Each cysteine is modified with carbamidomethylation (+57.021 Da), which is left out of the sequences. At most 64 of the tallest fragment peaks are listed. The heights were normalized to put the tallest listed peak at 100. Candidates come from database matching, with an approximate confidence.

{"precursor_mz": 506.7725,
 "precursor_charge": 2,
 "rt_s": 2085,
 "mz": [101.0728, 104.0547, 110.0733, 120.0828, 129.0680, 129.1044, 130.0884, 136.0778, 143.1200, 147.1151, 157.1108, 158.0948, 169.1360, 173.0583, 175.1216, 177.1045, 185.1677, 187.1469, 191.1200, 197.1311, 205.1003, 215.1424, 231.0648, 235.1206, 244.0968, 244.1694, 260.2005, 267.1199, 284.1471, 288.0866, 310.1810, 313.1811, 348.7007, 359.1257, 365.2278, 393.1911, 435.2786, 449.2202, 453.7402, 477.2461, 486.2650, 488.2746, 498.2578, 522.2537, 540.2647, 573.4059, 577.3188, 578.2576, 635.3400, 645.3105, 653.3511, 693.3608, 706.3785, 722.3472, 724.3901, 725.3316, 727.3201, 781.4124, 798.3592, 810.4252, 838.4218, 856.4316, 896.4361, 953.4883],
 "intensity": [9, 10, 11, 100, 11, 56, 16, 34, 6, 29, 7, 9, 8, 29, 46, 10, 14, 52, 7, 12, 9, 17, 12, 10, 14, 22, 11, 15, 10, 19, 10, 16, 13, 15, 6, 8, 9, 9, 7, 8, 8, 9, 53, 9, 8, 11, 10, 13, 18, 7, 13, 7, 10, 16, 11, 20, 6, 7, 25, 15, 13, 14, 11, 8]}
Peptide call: RYEEFIR
Est. probability: 99%
Cleavages seen: 6 of 6
Observed mass: 1011.530 Da
Assignments: 120.0828 is F immonium | 136.0778 is Y immonium | 157.1108 is y1-H2O | 158.0948 is y1-NH3 | 175.1216 is y1 | 435.2786 is y3 | 449.2202 is b3 | 498.2578 is precursor-NH3++ | 578.2576 is b4 | 693.3608 is y5 | 725.3316 is b5 | 810.4252 is a6 | 838.4218 is b6 | 856.4316 is y6

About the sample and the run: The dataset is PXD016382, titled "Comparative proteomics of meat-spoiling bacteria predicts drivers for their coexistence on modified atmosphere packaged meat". Experimental condition: material: bacterial cells; medium: meat simulation medium; time: exponential growth phase. Digest: trypsin. For these measurements the instrument was Q Exactive HF-X and fragmentation was done by HCD.